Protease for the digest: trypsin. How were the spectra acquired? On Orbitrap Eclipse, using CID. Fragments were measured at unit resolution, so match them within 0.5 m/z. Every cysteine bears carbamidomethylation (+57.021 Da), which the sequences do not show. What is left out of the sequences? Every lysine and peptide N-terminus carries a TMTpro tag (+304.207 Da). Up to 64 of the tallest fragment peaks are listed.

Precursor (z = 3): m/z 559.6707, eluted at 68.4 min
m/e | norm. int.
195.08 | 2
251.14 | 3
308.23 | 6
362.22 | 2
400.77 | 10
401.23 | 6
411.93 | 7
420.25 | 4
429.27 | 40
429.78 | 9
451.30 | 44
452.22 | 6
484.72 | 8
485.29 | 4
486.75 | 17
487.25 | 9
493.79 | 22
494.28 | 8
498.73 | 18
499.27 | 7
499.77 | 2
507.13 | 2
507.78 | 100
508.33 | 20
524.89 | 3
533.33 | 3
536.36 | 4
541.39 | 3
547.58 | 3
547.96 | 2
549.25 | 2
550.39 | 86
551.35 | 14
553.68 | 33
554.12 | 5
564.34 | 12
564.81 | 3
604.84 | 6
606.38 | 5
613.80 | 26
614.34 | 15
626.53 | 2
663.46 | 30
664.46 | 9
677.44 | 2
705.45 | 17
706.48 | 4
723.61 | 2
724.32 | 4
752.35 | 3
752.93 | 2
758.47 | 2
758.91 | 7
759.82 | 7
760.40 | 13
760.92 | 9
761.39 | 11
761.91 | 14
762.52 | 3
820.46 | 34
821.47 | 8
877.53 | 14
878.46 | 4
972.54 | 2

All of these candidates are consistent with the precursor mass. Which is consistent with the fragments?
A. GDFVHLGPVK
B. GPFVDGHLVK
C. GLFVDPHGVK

B, which is GPFVDGHLVK. For the b and y ions, the match counts are 7 for A, 16 for B and 5 for C.

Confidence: very high
Labelled peaks:
| m/z | ion |
|---|---|
| 507.78 | b7²⁺ |
| 550.39 | y2 |
| 451.30 | y1 |
| 429.27 | y5²⁺ |
| 820.46 | b5 |
| 553.68 | precursor-H2O³⁺ |
| 663.46 | y3 |
| 613.80 | b9²⁺ |
| 498.73 | b7-H2O²⁺ |
| 705.45 | b4 |
| 486.75 | y6²⁺ |
| 877.53 | b6 |
| 551.35 | y2 13C |
| 564.34 | b8²⁺ |
| 400.77 | y4²⁺ |
| 664.46 | y3 13C |
| 821.47 | b5 13C |
| 452.22 | y1 13C |
| 606.38 | b3 |
| 536.36 | y7²⁺ |
| 706.48 | b4 13C |
| 878.46 | b6 13C |
| 533.33 | y2-NH3 |
| 677.44 | a4 |
| 972.54 | y6 |
| 362.22 | b1 |